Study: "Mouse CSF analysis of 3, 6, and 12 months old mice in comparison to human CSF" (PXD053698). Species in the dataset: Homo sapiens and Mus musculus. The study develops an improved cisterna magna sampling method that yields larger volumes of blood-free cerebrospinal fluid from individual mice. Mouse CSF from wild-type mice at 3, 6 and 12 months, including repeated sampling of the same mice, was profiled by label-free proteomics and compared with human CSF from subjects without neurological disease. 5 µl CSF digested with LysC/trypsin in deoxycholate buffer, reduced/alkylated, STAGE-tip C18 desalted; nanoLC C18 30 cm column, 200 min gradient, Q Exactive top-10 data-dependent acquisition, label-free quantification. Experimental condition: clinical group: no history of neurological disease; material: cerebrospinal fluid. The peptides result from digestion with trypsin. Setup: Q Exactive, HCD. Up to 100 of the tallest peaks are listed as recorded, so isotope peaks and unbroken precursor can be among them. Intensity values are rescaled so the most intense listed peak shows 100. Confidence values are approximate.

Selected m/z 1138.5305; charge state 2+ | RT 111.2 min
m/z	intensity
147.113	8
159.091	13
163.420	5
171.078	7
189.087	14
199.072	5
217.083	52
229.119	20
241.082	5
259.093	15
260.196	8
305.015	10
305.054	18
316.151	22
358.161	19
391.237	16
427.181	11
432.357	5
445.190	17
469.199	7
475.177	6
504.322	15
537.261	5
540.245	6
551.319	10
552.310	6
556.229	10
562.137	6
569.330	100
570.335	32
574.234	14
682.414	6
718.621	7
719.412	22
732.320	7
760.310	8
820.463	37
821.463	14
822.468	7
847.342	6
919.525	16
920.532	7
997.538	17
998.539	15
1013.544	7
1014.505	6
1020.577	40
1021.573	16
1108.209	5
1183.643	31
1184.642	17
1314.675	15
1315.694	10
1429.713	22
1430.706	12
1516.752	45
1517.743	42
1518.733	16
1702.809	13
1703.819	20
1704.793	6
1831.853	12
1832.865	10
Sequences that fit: {"SEVEEWSDMYTVTSQLMLK": "99%"}
Mods: none | Calculated monoisotopic mass: 2275.0388 Da | Intensity explained: 68% | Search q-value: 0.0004 | Precursor neutral mass: 2275.046 Da
Peak assignments: y1+ at 147.113, immonium W at 159.091, a2+ at 189.087, b2-H2O+ at 199.072, b2+ at 217.083, int. EV at 229.119, int. EE-H2O at 241.082, int. EE at 259.093, y2+ at 260.196, b3+ at 316.151, int. EVE at 358.161, y3+ at 391.237, b4-H2O+ at 427.181, b4+ at 445.190, y4+ at 504.322, b5-H2O+ at 556.229, b5+ at 574.234, y6+ at 719.412, a6+ at 732.320, b6+ at 760.310, y7+ at 820.463, y7+ iso1 at 821.463, y7+ iso2 at 822.468, b7+ at 847.342, y8+ at 919.525, y8+ iso1 at 920.532, y9+ at 1020.577, y9+ iso1 at 1021.573, y10+ at 1183.643, y10+ iso1 at 1184.642, y11+ at 1314.675, y12+ at 1429.713, y12+ iso1 at 1430.706, y13+ at 1516.752, y13+ iso1 at 1517.743, y14+ at 1702.809, y14+ iso1 at 1703.819, y15+ at 1831.853, y15+ iso1 at 1832.865